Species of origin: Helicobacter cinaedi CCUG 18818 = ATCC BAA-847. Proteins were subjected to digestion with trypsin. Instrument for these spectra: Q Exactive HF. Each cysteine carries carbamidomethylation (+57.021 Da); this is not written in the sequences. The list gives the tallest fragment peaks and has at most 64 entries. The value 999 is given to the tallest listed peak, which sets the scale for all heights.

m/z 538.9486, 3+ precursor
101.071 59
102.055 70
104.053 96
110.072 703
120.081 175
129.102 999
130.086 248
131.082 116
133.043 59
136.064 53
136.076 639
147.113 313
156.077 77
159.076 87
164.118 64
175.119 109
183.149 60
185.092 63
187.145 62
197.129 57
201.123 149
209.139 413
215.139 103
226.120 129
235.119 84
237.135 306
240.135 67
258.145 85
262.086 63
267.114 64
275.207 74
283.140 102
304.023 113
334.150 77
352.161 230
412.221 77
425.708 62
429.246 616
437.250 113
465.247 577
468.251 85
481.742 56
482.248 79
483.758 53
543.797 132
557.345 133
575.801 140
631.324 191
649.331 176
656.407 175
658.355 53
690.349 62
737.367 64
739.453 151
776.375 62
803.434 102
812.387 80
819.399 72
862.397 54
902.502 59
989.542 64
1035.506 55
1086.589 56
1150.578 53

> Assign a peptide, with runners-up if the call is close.
HVDIPSYM(+15.99)VKPGQK - confident

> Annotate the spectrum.
129.102 is y1-H2O | 110.072 is imm(H) | 136.076 is imm(Y) | 429.246 is y4 | 465.247 is b4 | 209.139 is a2 | 147.113 is y1 | 237.135 is b2 | 130.086 is y1-NH3 | 352.161 is b3 | 631.324 is b6-H2O | 649.331 is b6 | 656.407 is y6 | 575.801 is y10++ | 557.345 is y5 | 437.250 is a4 | 283.140 is internal PGQ | 104.053 is imm(M) | 258.145 is y2-NH3 | 812.387 is b7 | 412.221 is y4-NH3 | 334.150 is b3-H2O | 989.542 is y9-CH4SO | 185.092 is internal PS | 101.071 is imm(Q) | 1086.589 is y10-CH4SO | 483.758 is y8++

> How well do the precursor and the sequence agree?
Error in ppm: +0.3 (calculated m/z 538.9485).

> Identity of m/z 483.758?
The ion observed at m/z 483.758 is y8++. It represents the last 8 residues (YMVKPGQK), charge 2+.

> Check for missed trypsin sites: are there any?
It has none.

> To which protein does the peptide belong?
Small ribosomal subunit protein uS4 (rpsD, A0AAI8QGD9), residues 131 to 144.